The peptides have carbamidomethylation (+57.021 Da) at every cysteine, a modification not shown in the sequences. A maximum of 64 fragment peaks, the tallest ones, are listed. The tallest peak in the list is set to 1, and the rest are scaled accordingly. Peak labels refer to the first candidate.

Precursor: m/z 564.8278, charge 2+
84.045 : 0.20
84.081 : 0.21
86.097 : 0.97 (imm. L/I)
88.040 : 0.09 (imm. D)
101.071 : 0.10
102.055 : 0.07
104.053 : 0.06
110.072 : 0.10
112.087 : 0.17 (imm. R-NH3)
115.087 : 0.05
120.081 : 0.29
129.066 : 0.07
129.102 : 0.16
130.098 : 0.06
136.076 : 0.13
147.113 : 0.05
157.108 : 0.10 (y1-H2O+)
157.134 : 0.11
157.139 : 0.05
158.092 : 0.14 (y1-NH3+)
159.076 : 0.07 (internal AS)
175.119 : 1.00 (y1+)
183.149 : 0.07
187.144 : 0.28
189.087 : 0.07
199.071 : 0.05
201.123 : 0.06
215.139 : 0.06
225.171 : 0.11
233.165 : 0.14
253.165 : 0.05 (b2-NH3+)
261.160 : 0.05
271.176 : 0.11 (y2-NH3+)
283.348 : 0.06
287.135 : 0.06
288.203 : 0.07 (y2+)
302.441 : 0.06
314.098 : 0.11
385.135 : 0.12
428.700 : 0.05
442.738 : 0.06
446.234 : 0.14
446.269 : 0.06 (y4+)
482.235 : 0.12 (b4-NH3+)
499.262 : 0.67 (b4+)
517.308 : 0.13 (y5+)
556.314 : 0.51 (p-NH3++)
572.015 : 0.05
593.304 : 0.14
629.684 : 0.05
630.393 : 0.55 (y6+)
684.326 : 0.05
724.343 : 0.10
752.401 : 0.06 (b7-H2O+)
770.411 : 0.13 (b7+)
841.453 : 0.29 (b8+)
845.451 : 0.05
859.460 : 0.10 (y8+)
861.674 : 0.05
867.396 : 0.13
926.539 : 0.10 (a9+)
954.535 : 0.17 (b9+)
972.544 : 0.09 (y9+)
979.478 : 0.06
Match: RLNDLASAIR
Match confidence: very strong
Chemical formula: C47H85N17O15
Backbone bonds with an ion: 8 of 9

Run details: Sampled organism(s): Dicentrarchus labrax. Experimental condition: material: liver; time: 85 days of feeding. Proteolysis was carried out with trypsin. Analysis was carried out on Q Exactive.